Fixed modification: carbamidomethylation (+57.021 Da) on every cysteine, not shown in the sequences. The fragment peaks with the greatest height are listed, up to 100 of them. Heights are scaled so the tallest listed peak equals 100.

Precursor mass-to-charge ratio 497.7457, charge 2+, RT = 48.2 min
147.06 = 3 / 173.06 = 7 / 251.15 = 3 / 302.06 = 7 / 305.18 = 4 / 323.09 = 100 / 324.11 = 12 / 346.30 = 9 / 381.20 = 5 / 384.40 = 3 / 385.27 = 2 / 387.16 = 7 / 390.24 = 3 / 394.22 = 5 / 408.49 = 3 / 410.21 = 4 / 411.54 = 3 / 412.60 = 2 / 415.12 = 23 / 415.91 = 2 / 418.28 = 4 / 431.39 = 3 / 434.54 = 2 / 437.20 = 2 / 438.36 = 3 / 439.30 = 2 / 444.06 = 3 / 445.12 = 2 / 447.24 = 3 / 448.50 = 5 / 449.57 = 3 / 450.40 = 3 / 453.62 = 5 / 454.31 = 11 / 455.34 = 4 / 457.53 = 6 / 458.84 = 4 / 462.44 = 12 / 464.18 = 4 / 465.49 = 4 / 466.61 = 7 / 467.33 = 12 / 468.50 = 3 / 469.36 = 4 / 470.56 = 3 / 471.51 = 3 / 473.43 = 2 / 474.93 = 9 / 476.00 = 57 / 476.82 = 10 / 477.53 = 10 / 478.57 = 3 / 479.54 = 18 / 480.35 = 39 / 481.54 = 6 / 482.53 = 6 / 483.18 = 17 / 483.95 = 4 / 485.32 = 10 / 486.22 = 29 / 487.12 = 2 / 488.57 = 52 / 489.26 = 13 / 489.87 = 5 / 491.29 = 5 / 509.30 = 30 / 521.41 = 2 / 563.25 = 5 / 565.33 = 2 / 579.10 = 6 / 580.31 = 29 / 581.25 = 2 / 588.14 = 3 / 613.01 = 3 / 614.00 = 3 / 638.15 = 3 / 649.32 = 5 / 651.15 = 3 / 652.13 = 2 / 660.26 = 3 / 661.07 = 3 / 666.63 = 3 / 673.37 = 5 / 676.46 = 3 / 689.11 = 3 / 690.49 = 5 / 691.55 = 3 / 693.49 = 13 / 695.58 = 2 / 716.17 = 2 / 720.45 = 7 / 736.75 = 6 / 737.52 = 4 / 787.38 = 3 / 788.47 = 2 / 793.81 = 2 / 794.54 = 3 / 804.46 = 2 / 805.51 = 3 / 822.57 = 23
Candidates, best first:
- [Carbamyl]-EEIAYAQK (confidence 90%)
Calculated monoisotopic mass: 993.4767 Da
Matched intensity: 29%
Bonds covered: 6 of 7
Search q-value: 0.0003
From protein: RNA polymerase sigma factor SigA (sigA, P06224)
Taxon: Bacillus subtilis
Marked peaks: y1+ (147.06), b1+ (173.06), b2+ (302.06), y3+ (346.30), b3+ (415.12), b4+ (486.22), b4+ iso1 (487.12), prec-H2O++ (488.57), y4+ (509.30), y5-NH3+ (563.25), y5+ (580.31), y5+ iso1 (581.25), b5+ (649.32), y6+ (693.49), y7-H2O+ (804.46), y7+ (822.57)

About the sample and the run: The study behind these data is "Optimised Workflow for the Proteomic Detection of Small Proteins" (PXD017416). The analysed material came from Bacillus subtilis subsp. subtilis str. 168. Sample conditions: strain: 168 trp+; material: cells; extract: Lys-C digest; method: LTQ Orbitrap Elite, CID. These are CID spectra. The fragment scans are low resolution (about ±0.5 m/z).